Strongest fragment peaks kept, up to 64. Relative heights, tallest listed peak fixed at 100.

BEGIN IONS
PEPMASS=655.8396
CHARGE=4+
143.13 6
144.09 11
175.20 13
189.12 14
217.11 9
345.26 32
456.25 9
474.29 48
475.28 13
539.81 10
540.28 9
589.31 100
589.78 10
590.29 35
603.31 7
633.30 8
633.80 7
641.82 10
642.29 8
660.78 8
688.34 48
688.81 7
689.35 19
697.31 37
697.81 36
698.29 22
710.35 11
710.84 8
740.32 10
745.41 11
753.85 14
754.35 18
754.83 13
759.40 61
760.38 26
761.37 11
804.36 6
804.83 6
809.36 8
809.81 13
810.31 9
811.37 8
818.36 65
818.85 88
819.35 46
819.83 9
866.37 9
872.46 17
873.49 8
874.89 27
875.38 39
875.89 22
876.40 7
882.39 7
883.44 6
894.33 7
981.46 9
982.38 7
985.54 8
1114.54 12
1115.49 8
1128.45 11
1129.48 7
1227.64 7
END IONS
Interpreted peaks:
* 175.20 = y1+ +R
* 345.26 = y3+ +GL
* 474.29 = y4+ +E
* 589.31 = y5+ +D
* 688.34 = y6+ +V
* 759.40 = y7+ +A
* 872.46 = y8+ +L
* 985.54 = y9+ +L
* 1114.54 = y10+ +E
* 1227.64 = y11+ +I
* 217.11 = b2+ +DT
* 603.31 = b6+
* 740.32 = b7+ +H
* 882.39 = b9+ +AA
* 981.46 = b10+ +V
* 1128.45 = b11+ +F
* 633.30 = b12++ +H
* 697.31 = b13++ +Q
* 754.35 = b14++ +I
* 818.85 = b15++ +E
* 875.38 = b16++ +L
* 456.25 = y4-H2O+
* 809.36 = b15-H2O++
* 189.12 = a2+
* 475.28 = y4+ M+1
* 760.38 = y7+ M+1
* 873.49 = y8+ M+1
* 982.38 = b10+ M+1
* 1115.49 = y10+ M+1
* 1129.48 = b11+ M+1
First choice: DTVDATHAAVFHQIELLAVDEGLR
Assignment confidence: firm, 99%
Runners-up: none in contention
PTMs: none; Calculated monoisotopic mass: 2619.3293 Da; Intensity explained: 58%; Cleavages seen: 17 of 23; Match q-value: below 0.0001; From protein: Phenylalanine--tRNA ligase alpha subunit (pheS, Q10YV2); Neutral mass: 2619.329 Da; Order not shown by the fragments: D1-T2, V3-T6, G22-L23

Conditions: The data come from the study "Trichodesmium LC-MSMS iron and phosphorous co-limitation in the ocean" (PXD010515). Biological source: Trichodesmium erythraeum IMS101. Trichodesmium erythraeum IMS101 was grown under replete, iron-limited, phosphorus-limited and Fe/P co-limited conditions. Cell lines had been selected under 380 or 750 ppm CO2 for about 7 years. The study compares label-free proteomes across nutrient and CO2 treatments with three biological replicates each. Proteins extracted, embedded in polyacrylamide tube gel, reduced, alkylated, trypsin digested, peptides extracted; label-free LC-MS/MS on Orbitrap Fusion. The sample was digested using trypsin. Spectra from Orbitrap Fusion. Fragments were measured at unit resolution, so match them within 0.5 m/z.